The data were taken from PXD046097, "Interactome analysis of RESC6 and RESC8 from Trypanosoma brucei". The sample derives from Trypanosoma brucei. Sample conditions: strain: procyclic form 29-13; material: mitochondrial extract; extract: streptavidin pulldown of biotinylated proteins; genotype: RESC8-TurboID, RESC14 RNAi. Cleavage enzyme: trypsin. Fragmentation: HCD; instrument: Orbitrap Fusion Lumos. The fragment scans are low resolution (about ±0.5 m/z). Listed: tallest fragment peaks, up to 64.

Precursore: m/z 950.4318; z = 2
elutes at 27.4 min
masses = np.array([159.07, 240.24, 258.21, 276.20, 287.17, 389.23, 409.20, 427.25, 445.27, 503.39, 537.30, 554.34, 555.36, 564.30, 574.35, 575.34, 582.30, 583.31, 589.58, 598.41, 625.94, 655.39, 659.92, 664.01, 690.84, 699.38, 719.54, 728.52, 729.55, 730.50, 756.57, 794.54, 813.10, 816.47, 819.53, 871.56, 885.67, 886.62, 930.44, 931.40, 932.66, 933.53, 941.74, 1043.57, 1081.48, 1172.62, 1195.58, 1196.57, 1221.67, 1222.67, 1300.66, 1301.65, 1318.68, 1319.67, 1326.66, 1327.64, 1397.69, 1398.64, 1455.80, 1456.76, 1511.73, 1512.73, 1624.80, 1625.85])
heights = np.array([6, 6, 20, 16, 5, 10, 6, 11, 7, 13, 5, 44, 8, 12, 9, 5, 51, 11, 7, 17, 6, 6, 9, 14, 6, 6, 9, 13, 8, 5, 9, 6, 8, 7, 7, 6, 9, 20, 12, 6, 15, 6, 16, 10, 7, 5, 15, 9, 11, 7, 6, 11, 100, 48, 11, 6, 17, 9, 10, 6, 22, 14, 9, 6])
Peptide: SAAGSAHPGTDENMANIEK
Est. probability: 99%
Formula: C76H122N24O31S | Mass error: +3.3 ppm | Cleavages seen: 11 of 18 | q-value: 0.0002 | Observed mass: 1898.849 Da
Peak identities:
ion	m/z
y(12)	1318.68
b(7)	582.30
y(12) iso1	1319.67
a(7)	554.34
b(16)	1511.73
y(2)-H2O	258.21
b(15)	1397.69
b(13)++	598.41
y(2)	276.20
p-H2O++	941.74
b(13)	1195.58
b(14)++	664.01
b(16) iso1	1512.73
y(4)	503.39
y(13)++	728.52
y(8)-H2O	930.44
b(7)-H2O	564.30
y(11)	1221.67
b(6)-H2O	427.25
b(7) iso1	583.31
b(14)	1326.66
y(12)-NH3	1301.65
y(3)	389.23
y(13)	1455.80
b(16)++	756.57
y(12)++	659.92
y(5)	574.35
b(17)	1624.80
y(13)-H2O++	719.54
b(13) iso1	1196.57
b(15) iso1	1398.64
b(17)++	813.10
b(6)	445.27
b(12)	1081.48
y(11) iso1	1222.67
y(8)-H2O iso1	931.40
y(12)-H2O	1300.66
b(2)	159.07
b(14) iso1	1327.64
b(17) iso1	1625.85
y(17)++	871.56
b(15)++	699.38
y(13) iso1	1456.76
b(4)	287.17